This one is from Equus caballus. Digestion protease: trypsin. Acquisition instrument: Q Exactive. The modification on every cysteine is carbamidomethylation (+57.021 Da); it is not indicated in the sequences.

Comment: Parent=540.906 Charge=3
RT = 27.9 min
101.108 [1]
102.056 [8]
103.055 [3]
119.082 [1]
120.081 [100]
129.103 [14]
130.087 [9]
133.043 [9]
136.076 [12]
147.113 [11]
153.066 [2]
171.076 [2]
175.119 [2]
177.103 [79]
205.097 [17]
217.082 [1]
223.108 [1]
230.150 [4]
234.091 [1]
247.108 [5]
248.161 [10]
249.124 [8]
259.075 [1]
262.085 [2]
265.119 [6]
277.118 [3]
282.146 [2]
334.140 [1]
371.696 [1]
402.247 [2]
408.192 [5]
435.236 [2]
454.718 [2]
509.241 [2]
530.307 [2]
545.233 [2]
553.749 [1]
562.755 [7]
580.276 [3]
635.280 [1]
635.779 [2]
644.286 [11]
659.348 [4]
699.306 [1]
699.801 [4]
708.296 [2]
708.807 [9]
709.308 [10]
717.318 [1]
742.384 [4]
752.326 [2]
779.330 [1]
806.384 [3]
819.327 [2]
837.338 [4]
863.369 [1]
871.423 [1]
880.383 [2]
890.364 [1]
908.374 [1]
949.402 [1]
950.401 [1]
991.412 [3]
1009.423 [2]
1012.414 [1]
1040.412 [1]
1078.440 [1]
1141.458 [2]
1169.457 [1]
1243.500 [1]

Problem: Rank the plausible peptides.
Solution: GFEYSERGDATCTK, probability 99%

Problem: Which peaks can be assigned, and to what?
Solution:
imm F: 120.081
a2: 177.103
b2: 205.097
y1-H2O: 129.103
imm Y: 136.076
y11^2+: 644.286
y1: 147.113
y2: 248.161
y12^2+ M+1: 709.308
y1-NH3: 130.087
imm C(cam): 133.043
y12^2+: 708.807
int(FE-CO): 249.124
imm E: 102.056
y10^2+: 562.755
y3: 408.192
y12-H2O^2+: 699.801
y2-H2O: 230.150
y5: 580.276
int(FE): 277.118
y7: 752.326
y4: 509.241
int(TC): 262.085
y8^2+: 454.718
y11-NH3^2+: 635.779
b3: 334.140
int(SE): 217.082
y10-H2O^2+: 553.749
int(TC-CO): 234.091
y11-H2O^2+: 635.280
imm K: 101.108

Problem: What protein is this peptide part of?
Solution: Complement factor H (CFH, F7E3H8), residues 248 to 261.